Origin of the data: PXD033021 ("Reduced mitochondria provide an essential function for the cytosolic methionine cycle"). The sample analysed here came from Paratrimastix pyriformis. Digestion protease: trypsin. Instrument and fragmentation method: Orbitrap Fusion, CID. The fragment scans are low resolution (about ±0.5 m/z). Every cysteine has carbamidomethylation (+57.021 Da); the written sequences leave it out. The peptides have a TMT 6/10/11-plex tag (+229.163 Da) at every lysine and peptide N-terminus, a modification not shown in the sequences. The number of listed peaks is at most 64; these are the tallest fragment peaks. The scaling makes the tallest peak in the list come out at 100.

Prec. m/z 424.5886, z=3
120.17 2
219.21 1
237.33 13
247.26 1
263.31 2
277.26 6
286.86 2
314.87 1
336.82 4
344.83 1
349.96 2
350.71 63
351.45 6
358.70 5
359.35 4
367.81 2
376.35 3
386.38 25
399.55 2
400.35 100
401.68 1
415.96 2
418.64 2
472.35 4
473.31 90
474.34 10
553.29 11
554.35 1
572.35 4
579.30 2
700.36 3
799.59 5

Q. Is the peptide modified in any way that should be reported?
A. No reportable modification.

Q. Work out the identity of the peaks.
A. 376.35: y1+ +K, 473.31: y2+ +P, 237.33: y2++, 572.35: y3+ +V, 553.29: b3+ +EGH, 277.26: b3++, 700.36: b4+ +F, 350.71: b4++, 799.59: b5+ +V, 400.35: b5++, 474.34: y2+ isotope

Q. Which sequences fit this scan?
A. EGHFVPK [99%]

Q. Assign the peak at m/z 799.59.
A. m/z 799.59 corresponds to b5+, i.e. the first 5 residues (EGHFV), charge 1+.

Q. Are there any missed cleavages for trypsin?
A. The peptide contains none.

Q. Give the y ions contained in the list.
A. y1, y2 and y3.